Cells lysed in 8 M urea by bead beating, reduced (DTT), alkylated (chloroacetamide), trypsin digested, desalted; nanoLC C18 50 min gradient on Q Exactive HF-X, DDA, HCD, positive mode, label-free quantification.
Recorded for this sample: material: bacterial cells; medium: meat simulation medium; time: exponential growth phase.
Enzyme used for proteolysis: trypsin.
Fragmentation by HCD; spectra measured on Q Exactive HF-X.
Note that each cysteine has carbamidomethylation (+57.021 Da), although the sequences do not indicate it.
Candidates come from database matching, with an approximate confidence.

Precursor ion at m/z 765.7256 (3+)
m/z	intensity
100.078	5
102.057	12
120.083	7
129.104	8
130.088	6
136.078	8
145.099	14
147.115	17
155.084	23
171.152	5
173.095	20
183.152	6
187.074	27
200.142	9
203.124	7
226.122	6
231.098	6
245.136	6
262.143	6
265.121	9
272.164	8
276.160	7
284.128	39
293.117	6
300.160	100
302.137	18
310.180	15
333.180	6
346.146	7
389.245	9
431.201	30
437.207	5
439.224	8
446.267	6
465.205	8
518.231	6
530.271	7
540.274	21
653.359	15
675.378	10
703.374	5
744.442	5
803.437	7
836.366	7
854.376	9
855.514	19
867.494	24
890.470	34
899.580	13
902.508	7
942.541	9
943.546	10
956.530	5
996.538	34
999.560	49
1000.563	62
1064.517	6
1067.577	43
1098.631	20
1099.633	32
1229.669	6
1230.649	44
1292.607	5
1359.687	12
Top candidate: EDVPHFEPLNNLSQTQLADK
Probability correct: 90%
Modifications: none
Molecular formula: C100H155N27O35
Calculated monoisotopic mass: 2294.1179 Da
Share of listed intensity explained: 14%
Cleavages seen: 10 of 19
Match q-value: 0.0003
Assigned peaks: 147.115 = y(1); 262.143 = y(2); 333.180 = y(3); 446.267 = y(4); 675.378 = y(6); 803.437 = y(7); 890.470 = y(8); 854.376 = b(7); 1064.517 = b(9); 1292.607 = b(11); 129.104 = y(1)-H2O; 130.088 = y(1)-NH3; 836.366 = b(7)-H2O; 102.057 = a(1); 120.083 = imm F
Probably mixed in: ATEYAETLLTEYK (2+), giving 173.095 = b(2); 302.137 = b(3); 310.180 = y(2); 439.224 = y(3); 465.205 = b(4); 540.274 = y(4); 653.359 = y(5); 867.494 = y(7); 996.538 = y(8); 1067.577 = y(9); 1230.649 = y(10); 1359.687 = y(11)